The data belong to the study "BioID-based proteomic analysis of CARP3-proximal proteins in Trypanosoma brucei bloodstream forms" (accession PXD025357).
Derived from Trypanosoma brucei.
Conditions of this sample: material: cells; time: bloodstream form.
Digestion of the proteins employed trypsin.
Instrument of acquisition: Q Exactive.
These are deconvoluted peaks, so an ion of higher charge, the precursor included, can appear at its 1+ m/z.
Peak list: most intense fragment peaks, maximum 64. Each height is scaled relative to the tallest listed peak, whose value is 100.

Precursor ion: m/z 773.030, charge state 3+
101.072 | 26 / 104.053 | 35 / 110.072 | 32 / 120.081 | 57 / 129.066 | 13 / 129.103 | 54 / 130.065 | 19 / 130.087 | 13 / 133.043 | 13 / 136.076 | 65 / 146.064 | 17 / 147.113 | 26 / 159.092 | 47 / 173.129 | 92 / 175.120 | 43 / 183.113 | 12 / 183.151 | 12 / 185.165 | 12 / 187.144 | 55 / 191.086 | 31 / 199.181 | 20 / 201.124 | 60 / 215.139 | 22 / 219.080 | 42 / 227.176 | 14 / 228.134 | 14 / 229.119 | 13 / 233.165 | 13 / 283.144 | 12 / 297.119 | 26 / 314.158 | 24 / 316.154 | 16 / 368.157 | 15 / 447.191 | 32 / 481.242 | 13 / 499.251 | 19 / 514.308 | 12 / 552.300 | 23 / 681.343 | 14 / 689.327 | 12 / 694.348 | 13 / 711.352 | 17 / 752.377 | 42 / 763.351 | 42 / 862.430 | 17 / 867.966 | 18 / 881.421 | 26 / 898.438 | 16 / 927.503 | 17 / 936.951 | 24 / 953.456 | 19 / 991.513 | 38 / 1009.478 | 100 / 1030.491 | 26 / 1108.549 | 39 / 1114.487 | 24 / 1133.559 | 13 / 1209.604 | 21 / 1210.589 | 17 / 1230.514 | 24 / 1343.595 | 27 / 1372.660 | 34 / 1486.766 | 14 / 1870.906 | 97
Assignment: MSLDPDTGKYTVGAEAEMFVR
Match confidence: very strong, 99%
PTMs: none
Monoisotopic mass: 2316.0766 Da
Matched intensity: 41%
Bond coverage: 11 of 20
Fragment assignments: 104.053 = imm M, 120.081 = imm F, 136.076 = imm Y, 175.120 = y1, 191.086 = a2, 219.080 = b2, 228.134 = int. VGA, 316.154 = int. SLD, 447.191 = b4, 499.251 = int. PDTGK, 552.300 = y4, 681.343 = y5, 752.377 = y6, 881.421 = y7, 1009.478 = y9, 1108.549 = y10, 1209.604 = y11, 1372.660 = y12, 1870.906 = y17